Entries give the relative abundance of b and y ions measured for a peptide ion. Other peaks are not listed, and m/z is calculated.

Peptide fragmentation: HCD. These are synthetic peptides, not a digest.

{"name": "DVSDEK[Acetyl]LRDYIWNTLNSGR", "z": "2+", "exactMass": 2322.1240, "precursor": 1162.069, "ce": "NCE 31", "peaks": [[175.119, 10, "y1"], [215.103, 2, "b2"], [232.140, 5, "y2"], [319.172, 6, "y3"], [433.215, 7, "y4"], [546.204, 2, "b5"], [546.299, 8, "y5"], [647.347, 7, "y6"], [716.310, 5, "b6"], [747.876, 4, "y12++"], [761.390, 11, "y7"], [804.418, 4, "y13++"], [889.471, 25, "y14++"], [945.965, 5, "b15++"], [947.469, 18, "y8"], [953.992, 100, "y15++"], [985.495, 7, "b8"], [1002.987, 2, "b16++"], [1011.506, 6, "y16++"], [1055.022, 2, "y17++"], [1060.553, 10, "y9"], [1100.522, 27, "b9"], [1104.556, 83, "y18++"], [1223.617, 32, "y10"], [1263.585, 6, "b10"], [1338.644, 10, "y11"], [1376.669, 13, "b11"], [1562.749, 5, "b12"], [1676.792, 4, "b13"]]}

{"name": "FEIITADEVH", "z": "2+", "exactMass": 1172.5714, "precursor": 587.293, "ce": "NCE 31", "peaks": [[156.077, 86, "y1"], [255.145, 17, "y2"], [277.118, 100, "b2"], [384.188, 7, "y3"], [390.202, 29, "b3"], [499.215, 10, "y4"], [503.286, 2, "b4"], [570.252, 17, "y5"], [671.299, 56, "y6"], [784.384, 40, "y7"], [897.468, 26, "y8"], [1026.510, 4, "y9"]]}

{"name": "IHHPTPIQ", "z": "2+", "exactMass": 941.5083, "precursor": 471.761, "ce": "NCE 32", "peaks": [[147.076, 100, "y1"], [243.135, 3, "b4++"], [251.150, 22, "b2"], [260.160, 9, "y2"], [293.658, 7, "b5++"], [342.185, 14, "b6++"], [357.213, 21, "y3"], [388.209, 100, "b3"], [586.310, 27, "b5"], [683.362, 4, "b6"], [796.446, 22, "b7"]]}

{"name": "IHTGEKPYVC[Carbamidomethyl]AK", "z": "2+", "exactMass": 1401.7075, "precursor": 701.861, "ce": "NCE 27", "peaks": [[218.150, 11, "y2"], [251.150, 84, "b2"], [352.198, 21, "b3"], [378.181, 21, "y3"], [538.262, 11, "b5"], [576.790, 26, "y10++"], [593.290, 5, "b10++"], [628.808, 16, "b11++"], [645.319, 63, "y11++"], [666.357, 11, "b6"], [737.365, 32, "y6"], [865.460, 11, "y7"], [1025.542, 11, "b9"], [1051.524, 32, "y9"], [1152.572, 100, "y10"], [1185.572, 5, "b10"]]}